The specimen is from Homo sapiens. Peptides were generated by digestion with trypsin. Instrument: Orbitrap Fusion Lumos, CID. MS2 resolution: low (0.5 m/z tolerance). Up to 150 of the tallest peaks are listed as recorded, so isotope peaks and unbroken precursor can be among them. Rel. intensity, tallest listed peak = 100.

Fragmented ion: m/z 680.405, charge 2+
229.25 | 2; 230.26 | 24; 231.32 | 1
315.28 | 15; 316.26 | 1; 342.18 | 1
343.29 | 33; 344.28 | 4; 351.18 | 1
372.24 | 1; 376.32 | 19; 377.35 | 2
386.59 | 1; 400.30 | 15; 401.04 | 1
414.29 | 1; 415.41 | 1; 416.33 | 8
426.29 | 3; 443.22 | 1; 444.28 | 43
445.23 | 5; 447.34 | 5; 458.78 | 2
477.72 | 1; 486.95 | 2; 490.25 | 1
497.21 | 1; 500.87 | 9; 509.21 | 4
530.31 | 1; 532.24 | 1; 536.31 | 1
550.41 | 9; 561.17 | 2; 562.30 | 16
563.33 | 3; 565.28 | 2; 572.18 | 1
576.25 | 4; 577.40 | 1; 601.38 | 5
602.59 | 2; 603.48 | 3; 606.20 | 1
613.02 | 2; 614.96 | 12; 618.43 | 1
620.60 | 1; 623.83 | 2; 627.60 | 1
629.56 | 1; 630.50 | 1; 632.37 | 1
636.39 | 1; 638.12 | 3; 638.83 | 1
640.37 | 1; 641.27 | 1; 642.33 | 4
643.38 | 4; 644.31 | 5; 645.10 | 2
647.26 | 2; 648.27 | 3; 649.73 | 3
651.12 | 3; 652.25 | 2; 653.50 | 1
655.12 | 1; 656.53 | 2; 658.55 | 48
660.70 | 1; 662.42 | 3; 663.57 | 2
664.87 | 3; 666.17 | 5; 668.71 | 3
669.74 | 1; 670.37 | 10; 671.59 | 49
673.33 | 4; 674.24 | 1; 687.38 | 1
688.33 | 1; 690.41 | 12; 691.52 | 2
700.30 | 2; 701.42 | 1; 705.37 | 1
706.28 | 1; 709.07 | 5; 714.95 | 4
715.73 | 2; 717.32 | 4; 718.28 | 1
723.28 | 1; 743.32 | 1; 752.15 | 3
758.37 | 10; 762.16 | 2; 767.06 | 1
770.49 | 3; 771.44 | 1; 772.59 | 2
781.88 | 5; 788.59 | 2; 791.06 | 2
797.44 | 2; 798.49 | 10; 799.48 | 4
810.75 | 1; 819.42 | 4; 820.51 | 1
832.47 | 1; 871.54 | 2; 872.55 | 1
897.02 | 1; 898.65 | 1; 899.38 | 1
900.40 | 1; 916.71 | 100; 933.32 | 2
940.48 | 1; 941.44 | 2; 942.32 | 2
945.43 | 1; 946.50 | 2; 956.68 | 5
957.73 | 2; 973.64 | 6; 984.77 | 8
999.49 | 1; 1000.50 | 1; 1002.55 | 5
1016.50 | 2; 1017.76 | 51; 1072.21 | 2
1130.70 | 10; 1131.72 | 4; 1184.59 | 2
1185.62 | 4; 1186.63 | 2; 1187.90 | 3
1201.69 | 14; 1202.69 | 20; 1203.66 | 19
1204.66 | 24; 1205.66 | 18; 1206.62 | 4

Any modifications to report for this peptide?
Yes, list a TMT 6/10/11-plex tag on the N-terminus and a TMT 6/10/11-plex tag on K7.

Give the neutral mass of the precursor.
In daltons, 1358.795, from (m/z − 1.00728) × 2.

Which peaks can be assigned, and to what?
376.32 y1+ | 562.30 y2+ | 690.41 y3+ | 819.42 y4+ | 916.71 y5+ | 1017.76 y6+ | 343.29 b1+ | 444.28 b2+ | 670.37 b4+ | 798.49 b5+ | 984.77 b6+ | 673.33 y3-NH3+ | 426.29 b2-H2O+ | 315.28 a1+ | 416.33 a2+ | 770.49 a5+ | 671.59 prec-H2O++ | 377.35 y1+ 13C | 445.23 b2+ 13C | 563.33 y2+ 13C | 674.24 y3-NH3+ 13C | 691.52 y3+ 13C | 799.48 b5+ 13C | 820.51 y4+ 13C

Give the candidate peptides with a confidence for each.
(tmt)-LTPEQWK(tmt)
P(correct): 99%

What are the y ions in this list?
y1, y2, y3, y4, y5 and y6.

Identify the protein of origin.
Immunoglobulin lambda-1 light chain (P0DOX8), residues 184 to 190; it is shared, with other genes numbering 6.